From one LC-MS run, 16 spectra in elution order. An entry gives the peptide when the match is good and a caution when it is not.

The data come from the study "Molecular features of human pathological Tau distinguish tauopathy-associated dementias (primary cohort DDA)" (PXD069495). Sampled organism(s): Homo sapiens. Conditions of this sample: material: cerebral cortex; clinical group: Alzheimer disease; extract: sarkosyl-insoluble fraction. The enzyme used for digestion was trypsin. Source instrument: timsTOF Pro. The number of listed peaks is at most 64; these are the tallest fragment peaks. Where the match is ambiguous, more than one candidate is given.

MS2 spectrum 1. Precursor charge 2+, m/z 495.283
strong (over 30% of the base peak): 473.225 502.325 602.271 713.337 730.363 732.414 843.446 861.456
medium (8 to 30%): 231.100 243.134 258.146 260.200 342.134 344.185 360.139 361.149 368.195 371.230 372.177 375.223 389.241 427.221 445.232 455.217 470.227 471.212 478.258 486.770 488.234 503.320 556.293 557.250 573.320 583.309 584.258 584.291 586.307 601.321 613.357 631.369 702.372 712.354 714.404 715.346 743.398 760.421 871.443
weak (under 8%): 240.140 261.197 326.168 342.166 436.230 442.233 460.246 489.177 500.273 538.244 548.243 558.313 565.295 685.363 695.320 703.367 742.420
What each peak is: 260.200 y2 +LK | 389.241 y3 +E | 502.325 y4 +L | 631.369 y5 +E | 732.414 y6 +T | 861.456 y7 +E | 258.146 b2 +KE | 488.234 b4 +TE | 601.321 b5 +L | 730.363 b6 +E | 843.446 b7 +L | 371.230 y3-H2O | 613.357 y5-H2O | 714.404 y6-H2O | 342.166 b3-NH3 | 470.227 b4-H2O | 471.212 b4-NH3 | 583.309 b5-H2O | 584.291 b5-NH3 | 712.354 b6-H2O | 713.337 b6-NH3 | 702.372 a6 | 486.770 precursor-NH3++ | 231.100 internal ET | 243.134 internal EL | 344.185 internal TEL | 360.139 internal ETE | 372.177 internal ELE | 473.225 internal ETEL
Sequence: KETELELK - 99%
Mods: none
Species: Homo sapiens
Cleavage: one end was not made by the enzyme
Residues whose order the peaks leave open: none

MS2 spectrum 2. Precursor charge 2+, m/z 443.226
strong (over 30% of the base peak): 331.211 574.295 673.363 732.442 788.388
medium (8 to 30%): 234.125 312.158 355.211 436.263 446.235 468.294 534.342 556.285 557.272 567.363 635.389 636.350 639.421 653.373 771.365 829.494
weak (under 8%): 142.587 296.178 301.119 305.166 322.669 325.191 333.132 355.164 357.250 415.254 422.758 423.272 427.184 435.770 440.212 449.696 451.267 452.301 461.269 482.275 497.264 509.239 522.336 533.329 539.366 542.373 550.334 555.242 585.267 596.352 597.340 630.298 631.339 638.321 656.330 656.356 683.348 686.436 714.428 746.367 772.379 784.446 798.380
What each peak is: 331.211 y3 +GVR | 446.235 y4 +D | 574.295 y5 +Q | 673.363 y6 +V | 788.388 y7 +D | 312.158 b3 +PDV | 440.212 b4 +Q | 555.242 b5 +D | 556.285 y5-H2O | 557.272 y5-NH3 | 656.330 y6-NH3 | 771.365 y7-NH3
Sequence: PDVQDGVR - 99%
Mods: none
Species: Homo sapiens
Cleavage: one end was not made by the enzyme
Residues whose order the peaks leave open: G6-R8

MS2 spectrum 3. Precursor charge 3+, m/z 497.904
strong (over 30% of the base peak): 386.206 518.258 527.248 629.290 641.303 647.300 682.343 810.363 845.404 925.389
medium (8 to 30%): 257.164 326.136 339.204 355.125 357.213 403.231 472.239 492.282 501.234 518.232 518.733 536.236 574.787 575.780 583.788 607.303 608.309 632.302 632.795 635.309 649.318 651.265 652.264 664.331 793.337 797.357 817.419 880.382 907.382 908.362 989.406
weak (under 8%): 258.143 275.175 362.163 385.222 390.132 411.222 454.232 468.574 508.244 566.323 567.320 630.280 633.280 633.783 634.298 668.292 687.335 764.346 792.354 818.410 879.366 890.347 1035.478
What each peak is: 275.175 y2 +QK | 403.231 y3 +Q | 518.258 y4 +D | 647.300 y5 +E | 810.363 y6 +Y | 925.389 y7 +D | 527.248 y8++ +K | 583.788 y9++ +L | 641.303 y10++ +D | 326.136 b3 +[-18.0106]-EVD | 567.320 b5 +LK | 682.343 b6 +D | 845.404 b7 +Y | 258.143 y2-NH3 | 385.222 y3-H2O | 386.206 y3-NH3 | 501.234 y4-NH3 | 629.290 y5-H2O | 630.280 y5-NH3 | 792.354 y6-H2O | 793.337 y6-NH3 | 907.382 y7-H2O | 908.362 y7-NH3 | 1035.478 y8-H2O | 518.733 y8-NH3++ | 574.787 y9-H2O++ | 632.302 y10-H2O++ | 632.795 y10-NH3++ | 664.331 b6-H2O | 536.236 b9-H2O++ | 357.213 internal DLK | 472.239 internal DLKD
Sequence: [-18.0106]-EVDLKDYEDQQK - 75%; else something else - 25%

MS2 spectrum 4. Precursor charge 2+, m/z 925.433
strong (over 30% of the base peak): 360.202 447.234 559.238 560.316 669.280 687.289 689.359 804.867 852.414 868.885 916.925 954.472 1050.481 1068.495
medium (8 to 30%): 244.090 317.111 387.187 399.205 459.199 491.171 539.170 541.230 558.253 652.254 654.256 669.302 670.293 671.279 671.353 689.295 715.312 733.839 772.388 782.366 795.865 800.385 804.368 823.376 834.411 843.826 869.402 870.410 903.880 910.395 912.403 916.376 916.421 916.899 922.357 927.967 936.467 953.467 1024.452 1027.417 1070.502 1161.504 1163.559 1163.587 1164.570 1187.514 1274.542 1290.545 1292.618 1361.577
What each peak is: 360.202 y4 | 447.234 y5 +S | 560.316 y6 +L | 689.359 y7 +E | 852.414 y8 +Y | 953.467 y9 +T | 1050.481 y10 +D[-18.0106] | 1163.559 y11 +I | 804.368 y16++ | 868.885 y17++ +E | 387.187 b4 | 559.238 b6 +GD | 687.289 b7 +Q | 800.385 b8 +I | 1161.504 b11 +D[-18.0106]TY | 1290.545 b12 +E | 671.353 y7-H2O | 834.411 y8-H2O | 795.865 y16-NH3++ | 541.230 b6-H2O | 669.280 b7-H2O | 782.366 b8-H2O | 916.421 precursor-H2O++ | 916.925 precursor-NH3++ | 244.090 internal DQ | 317.111 internal GSGD | 1164.570 y11 13C
Sequence: IEGSGDQID[-18.0106]TYELSGGAR - 60%; else IEGSGD[-18.0106]QIDTYELSGGAR - 20%; else something else - 20%

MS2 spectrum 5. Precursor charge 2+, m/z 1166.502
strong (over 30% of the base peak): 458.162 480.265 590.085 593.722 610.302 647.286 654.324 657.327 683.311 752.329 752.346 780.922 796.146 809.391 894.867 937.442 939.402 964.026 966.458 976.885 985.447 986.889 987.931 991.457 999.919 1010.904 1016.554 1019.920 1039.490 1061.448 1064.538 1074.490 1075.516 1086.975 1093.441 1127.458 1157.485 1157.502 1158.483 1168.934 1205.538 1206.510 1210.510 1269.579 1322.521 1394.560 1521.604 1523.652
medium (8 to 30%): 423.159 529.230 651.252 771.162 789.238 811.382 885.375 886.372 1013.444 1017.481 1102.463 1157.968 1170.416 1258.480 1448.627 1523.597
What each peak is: 480.265 y3 +WFK | 809.391 y6 +AEE | 937.442 y7 +Q | 1074.490 y8 +H | 1205.538 y9 +M | 1448.627 y11 +QN[+0.9840] | 1127.458 b10 | 1258.480 b11 +M | 1523.597 b13 +HQ | 1019.920 b17++ | 1093.441 b18++ +F | 885.375 y14-H2O++ | 752.329 b7-NH3 | 1010.904 b17-H2O++ | 1157.502 precursor-H2O++ | 1157.968 precursor-NH3++
Sequence: SQLESHSDQN[+0.9840]MHQAEEWFK - 55%; else something else - 45%

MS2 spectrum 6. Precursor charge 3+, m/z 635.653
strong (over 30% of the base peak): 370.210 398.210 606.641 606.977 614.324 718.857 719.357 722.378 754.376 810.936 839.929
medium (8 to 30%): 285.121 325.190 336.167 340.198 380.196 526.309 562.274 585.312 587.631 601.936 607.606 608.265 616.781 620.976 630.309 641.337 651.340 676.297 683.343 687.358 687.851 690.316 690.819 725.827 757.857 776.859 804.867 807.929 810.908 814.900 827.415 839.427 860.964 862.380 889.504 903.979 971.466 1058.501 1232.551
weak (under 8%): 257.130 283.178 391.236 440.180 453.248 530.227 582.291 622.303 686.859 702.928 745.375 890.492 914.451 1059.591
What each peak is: 391.236 y3 +IMK | 683.343 y11++ | 718.857 y12++ +A | 754.376 y13++ +A | 810.908 y14++ +I | 839.427 y15++ +G | 587.631 y16+++ +T[-18.0106] | 606.641 y17+++ +G | 285.121 b4 | 398.210 b5 +I | 757.857 b15++ | 651.340 y11-CH4SO++ | 686.859 y12-CH4SO++ | 722.378 y13-CH4SO++ | 745.375 y13-H2O++ | 380.196 b5-H2O | 370.210 a5 | 606.977 y17+++ 13C | 719.357 y12++ 13C | 839.929 y15++ 13C
Sequence: SGT[-18.0106]GIAAM[+15.9949]SVMRPEQIMK - 15%; else SGT[-18.0106]GIAAMSVM[+15.9949]RPEQIMK - 10%; else S[-18.0106]GTGIAAMSVM[+15.9949]RPEQIMK - 10%; else something else - 65%

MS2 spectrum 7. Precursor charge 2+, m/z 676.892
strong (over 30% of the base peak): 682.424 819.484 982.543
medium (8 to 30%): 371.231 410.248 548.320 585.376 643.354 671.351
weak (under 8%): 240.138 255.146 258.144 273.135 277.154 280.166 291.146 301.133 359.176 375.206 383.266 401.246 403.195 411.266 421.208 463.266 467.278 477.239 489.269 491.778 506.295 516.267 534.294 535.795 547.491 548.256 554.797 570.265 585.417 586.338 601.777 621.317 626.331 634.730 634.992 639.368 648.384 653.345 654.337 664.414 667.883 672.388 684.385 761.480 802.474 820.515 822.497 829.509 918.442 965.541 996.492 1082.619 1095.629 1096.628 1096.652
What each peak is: 585.376 y5 | 682.424 y6 +P | 819.484 y7 +H | 410.248 y7++ | 982.543 y8 +Y | 491.778 y8++ | 1095.629 y9 +I | 548.320 y9++ | 648.384 y11++ +SI | 258.144 b3 +GSI | 371.231 b4 +I | 534.294 b5 +Y | 671.351 b6 +H | 255.146 y2-NH3 | 664.414 y6-H2O | 401.246 y7-H2O++ | 639.368 y11-H2O++ | 240.138 b3-H2O | 653.345 b6-H2O | 506.295 a5 | 643.354 a6 | 667.883 precursor-H2O++ | 277.154 internal IY
Sequence: GSIIYHPSLLPR - 95%
Mods: none
Cleavage: one end was not made by the enzyme
Residues whose order the peaks leave open: S2-I3, S8-R12

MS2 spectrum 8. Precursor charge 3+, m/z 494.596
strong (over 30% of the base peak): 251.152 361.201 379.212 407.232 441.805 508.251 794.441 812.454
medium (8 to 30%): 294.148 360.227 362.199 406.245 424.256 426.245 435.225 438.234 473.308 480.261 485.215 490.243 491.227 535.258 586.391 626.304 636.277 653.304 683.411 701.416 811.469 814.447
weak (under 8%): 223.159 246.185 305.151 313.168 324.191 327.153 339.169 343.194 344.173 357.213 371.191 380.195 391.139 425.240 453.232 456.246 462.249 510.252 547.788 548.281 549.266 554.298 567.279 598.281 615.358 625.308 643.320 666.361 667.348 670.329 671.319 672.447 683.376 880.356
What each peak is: 246.185 y2 +VK | 360.227 y3 +N | 473.308 y4 +L | 586.391 y5 +L | 683.411 y6 +D[-18.0106] | 811.469 y7 +Q | 406.245 y7++ | 251.152 b2 +HL | 379.212 b3 +Q | 508.251 b4 +E | 671.319 b5 +Y | 343.194 y3-NH3 | 794.441 y7-NH3 | 361.201 b3-H2O | 490.243 b4-H2O | 491.227 b4-NH3 | 653.304 b5-H2O | 327.153 b5-H2O++ | 223.159 a2 | 480.261 a4 | 643.320 a5 | 324.191 internal D[-18.0106]LL | 339.169 internal QD[-18.0106]L | 371.191 internal LQE | 438.234 internal D[-18.0106]LLN
Sequence: HLQEYQD[-18.0106]LLNVK - 90%
Mods: dehydration on D7
Species: Homo sapiens
Residues whose order the peaks leave open: H1-L2, V11-K12

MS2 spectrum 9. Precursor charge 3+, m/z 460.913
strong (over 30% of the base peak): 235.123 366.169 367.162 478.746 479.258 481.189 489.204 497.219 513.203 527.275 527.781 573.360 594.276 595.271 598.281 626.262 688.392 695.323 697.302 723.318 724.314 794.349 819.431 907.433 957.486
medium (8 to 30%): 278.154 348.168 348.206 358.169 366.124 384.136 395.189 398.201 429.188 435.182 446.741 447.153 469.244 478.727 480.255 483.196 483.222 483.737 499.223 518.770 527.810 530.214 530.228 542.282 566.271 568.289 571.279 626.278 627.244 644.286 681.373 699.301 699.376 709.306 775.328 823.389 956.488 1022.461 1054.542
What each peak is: 573.360 y5 | 688.392 y6 +D | 819.431 y7 +M | 956.488 y8 +H | 478.746 y8++ | 527.275 y9++ +P | 527.781 y9++ 13C
Sequence: VDIPHMDIEALK - 85%; else something else - 15%
Mods: none
Species: Homo sapiens
Cleavage: one end was not made by the enzyme
Residues whose order the peaks leave open: V1-I3, I8-K12

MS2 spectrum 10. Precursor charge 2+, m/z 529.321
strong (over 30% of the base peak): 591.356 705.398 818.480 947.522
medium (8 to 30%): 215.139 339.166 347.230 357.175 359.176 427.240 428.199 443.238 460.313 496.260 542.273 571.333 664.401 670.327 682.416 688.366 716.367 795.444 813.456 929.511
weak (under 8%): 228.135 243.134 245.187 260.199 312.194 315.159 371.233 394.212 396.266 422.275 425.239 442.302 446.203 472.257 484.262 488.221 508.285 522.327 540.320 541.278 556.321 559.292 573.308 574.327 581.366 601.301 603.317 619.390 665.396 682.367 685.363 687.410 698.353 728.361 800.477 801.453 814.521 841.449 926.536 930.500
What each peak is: 245.187 y2 +LL | 687.410 y6 | 243.134 b2 +LE | 371.233 b3 +K | 581.366 b5 +PI | 682.416 b6 +T | 813.456 b7 +M | 926.536 b8 +L | 664.401 b6-H2O | 665.396 b6-NH3 | 795.444 b7-H2O | 215.139 a2
Sequence: LEKPITMLL - 99%
Mods: none
Species: Homo sapiens
Cleavage: one end was not made by the enzyme
Residues whose order the peaks leave open: L1-E2, P4-I5

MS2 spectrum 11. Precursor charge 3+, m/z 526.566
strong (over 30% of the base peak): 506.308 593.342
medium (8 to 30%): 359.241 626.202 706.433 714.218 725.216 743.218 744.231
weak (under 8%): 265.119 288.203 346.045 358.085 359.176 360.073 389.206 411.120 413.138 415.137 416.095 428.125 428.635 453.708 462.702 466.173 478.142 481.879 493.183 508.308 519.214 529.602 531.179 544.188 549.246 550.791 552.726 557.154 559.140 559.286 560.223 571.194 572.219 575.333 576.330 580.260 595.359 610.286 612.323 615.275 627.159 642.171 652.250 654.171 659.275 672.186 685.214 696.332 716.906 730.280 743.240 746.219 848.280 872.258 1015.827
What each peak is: 288.203 y2 +LR | 359.241 y3 +A | 506.308 y4 +F | 593.342 y5 +S | 706.433 y6 +L | 672.186 b6 | 743.218 b7 +A | 872.258 b8 +E | 575.333 y5-H2O | 659.275 y11-NH3++ | 654.171 b6-H2O | 725.216 b7-H2O
Sequence: GSVPYDAELSFALR and an iron(III) ion in place of three protons (+52.911 Da), position not fixed by the fragments - 90%
Species: Homo sapiens

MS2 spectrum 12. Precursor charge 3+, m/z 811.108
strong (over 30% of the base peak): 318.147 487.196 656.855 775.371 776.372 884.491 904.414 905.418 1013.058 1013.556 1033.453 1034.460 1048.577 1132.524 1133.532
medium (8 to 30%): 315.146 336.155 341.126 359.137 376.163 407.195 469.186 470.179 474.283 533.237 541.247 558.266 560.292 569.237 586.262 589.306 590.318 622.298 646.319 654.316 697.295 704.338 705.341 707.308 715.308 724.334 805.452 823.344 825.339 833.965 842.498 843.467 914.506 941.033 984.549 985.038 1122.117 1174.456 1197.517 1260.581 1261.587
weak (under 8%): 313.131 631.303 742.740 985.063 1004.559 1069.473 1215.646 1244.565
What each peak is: 842.498 y8 | 805.452 y14++ | 833.965 y15++ +G | 884.491 y16++ +T | 941.033 y17++ +I | 984.549 y18++ +S | 1013.058 y19++ +G | 1048.577 y20++ +A | 1122.117 y21++ +F | 336.155 b3 +STF | 407.195 b4 +A | 318.147 b3-H2O | 533.237 b6-H2O | 646.319 b7-H2O | 1013.556 y19++ 13C
Sequence: STFAGSITGPLYTHRPPITISSK - 90%
Mods: none
Species: Homo sapiens
Cleavage: one end was not made by the enzyme
Residues whose order the peaks leave open: S1-T2, P10-R15, P16-K23

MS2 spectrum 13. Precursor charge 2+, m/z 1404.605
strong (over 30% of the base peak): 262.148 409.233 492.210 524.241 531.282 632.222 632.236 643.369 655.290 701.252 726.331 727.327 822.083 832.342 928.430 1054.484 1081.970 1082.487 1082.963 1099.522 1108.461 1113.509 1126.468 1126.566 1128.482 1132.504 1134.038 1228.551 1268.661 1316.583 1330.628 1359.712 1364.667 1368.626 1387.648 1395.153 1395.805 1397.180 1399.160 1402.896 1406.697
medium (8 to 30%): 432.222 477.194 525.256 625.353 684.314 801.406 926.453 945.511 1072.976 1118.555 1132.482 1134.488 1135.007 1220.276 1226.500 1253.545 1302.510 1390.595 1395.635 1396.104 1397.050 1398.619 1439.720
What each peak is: 262.148 y2 +SR | 524.241 y4 +DF | 655.290 y5 +M | 726.331 y6 +A | 926.453 y8 +SL | 1368.626 y12 | 1126.468 b10 | 632.236 b6-H2O | 832.342 b8-H2O | 1108.461 b10-H2O | 1396.104 precursor-NH3++
Sequence: SEQSSMSIEFGQESPEQ[+0.9840]SLAMDFSR - 30%; else SEQSSMSIEFGQESPEQSLAMDFSR via the M+1 peak - 10%; else SEQSSMSIEFGQ[+0.9840]ESPEQSLAMDFSR - 5%; else something else - 55%

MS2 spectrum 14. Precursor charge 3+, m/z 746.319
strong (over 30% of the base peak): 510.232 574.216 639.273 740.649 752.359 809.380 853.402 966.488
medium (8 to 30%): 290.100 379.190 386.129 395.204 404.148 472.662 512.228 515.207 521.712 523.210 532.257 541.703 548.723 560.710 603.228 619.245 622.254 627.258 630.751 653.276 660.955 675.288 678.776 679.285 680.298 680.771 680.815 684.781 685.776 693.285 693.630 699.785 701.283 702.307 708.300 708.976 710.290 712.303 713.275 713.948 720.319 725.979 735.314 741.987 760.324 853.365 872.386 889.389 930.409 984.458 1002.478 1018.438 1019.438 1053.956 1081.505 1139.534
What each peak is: no assignments
Sequence: no reliable match

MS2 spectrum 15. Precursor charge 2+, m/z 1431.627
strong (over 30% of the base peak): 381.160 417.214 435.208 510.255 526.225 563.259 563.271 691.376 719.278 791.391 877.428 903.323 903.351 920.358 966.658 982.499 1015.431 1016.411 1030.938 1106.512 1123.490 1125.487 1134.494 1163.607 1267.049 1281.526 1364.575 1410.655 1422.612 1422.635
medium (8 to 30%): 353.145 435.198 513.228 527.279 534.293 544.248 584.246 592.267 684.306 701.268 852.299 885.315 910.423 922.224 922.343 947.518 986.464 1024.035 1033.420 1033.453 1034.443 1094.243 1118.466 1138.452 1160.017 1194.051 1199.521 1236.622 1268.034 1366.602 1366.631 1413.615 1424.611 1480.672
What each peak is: 435.198 y3 +EMR | 563.259 y4 +Q | 877.428 y7 +SNI | 1123.490 y9 +DM | 1160.017 y19++ | 920.358 b8 | 1033.453 b9 +L | 1134.494 b10 +T | 526.225 b5-H2O | 701.268 b6-NH3 | 903.323 b8-NH3 | 1015.431 b9-H2O | 1016.411 b9-NH3 | 1364.575 b12-H2O | 1422.612 precursor-H2O++ | 417.214 internal AMLT
Sequence: EAQNTC[+71.0371]AMLTTFN[+0.9840]EIDMSNIQEMR - 40%; else EAQNTC[+71.0371]AMLTTFNEIDMSNIQEMR via the M+1 peak - 5%; else something else - 55%

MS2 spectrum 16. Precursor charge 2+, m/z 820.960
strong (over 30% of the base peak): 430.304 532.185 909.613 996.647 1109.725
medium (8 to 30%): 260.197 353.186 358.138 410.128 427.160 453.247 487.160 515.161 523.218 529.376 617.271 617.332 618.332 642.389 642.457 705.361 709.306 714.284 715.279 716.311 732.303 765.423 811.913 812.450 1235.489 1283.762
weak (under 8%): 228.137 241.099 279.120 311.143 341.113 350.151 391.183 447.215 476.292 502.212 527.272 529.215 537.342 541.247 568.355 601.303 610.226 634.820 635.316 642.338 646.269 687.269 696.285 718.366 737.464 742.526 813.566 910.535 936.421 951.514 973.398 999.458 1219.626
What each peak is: 260.197 y2 +LK | 430.304 y4 +GL | 529.376 y5 +V | 642.457 y6 +I | 909.613 y9 +PAV | 996.647 y10 +S | 1109.725 y11 +L | 1283.762 y12 +C[+71.0371] | 642.389 y12++ | 358.138 b4 | 532.185 b5 +C[+71.0371] | 732.303 b7 +LS | 999.458 b10 +PAV | 341.113 b4-NH3 | 515.161 b5-NH3 | 714.284 b7-H2O | 715.279 b7-NH3 | 812.450 precursor-NH3++ | 537.342 internal PAVIVG
Sequence: N[+0.9840]AGNC[+71.0371]LSPAVIVGLLK - 65%; else NAGN[+0.9840]C[+71.0371]LSPAVIVGLLK - 30%
Species: Homo sapiens